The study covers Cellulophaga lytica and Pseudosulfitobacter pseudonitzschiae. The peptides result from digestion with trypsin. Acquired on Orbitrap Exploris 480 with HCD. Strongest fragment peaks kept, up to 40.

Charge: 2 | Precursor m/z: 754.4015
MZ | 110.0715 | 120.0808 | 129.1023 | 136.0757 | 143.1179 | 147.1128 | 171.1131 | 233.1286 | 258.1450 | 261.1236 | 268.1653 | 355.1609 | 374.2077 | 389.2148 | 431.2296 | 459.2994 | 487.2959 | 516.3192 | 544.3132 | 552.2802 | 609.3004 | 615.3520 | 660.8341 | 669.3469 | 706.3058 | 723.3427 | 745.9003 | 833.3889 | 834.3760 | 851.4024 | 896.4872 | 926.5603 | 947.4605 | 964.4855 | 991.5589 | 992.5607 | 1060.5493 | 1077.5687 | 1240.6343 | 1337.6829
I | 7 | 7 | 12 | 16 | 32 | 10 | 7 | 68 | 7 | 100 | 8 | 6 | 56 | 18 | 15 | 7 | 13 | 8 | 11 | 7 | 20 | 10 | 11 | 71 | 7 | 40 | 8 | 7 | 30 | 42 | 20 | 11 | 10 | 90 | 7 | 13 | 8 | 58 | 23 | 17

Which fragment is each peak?
129.1023: y1-H2O, 136.0757: imm Y, 143.1179: a2, 147.1128: y1, 171.1131: b2, 233.1286: internal PY-CO, 258.1450: y2-NH3, 261.1236: internal PY, 268.1653: b3, 374.2077: internal IPY, 389.2148: y3, 431.2296: b4, 487.2959: internal IPYI, 516.3192: a5, 544.3132: b5, 552.2802: y4, 609.3004: y5, 615.3520: internal PYILQ, 660.8341: y11-NH3++, 669.3469: y11++, 723.3427: y6, 834.3760: y7-NH3, 851.4024: y7, 947.4605: y8-NH3, 964.4855: y8, 1060.5493: y9-NH3, 1077.5687: y9, 1240.6343: y10, 1337.6829: y11

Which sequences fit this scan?
GIPYILQNGYNQK [0.99]

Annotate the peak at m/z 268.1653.
The annotation at m/z 268.1653 is b3, which stands for the first 3 residues (GIP), charge 1+.

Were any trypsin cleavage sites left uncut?
Zero.

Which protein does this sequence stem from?
Type I phosphodiesterase/nucleotide pyrophosphatase (Celly_2080, F0REC6, Cellulophaga lytica), residues 469 to 481.

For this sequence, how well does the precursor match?
m/z calculated: 754.3988. Resulting error: +3.6 ppm.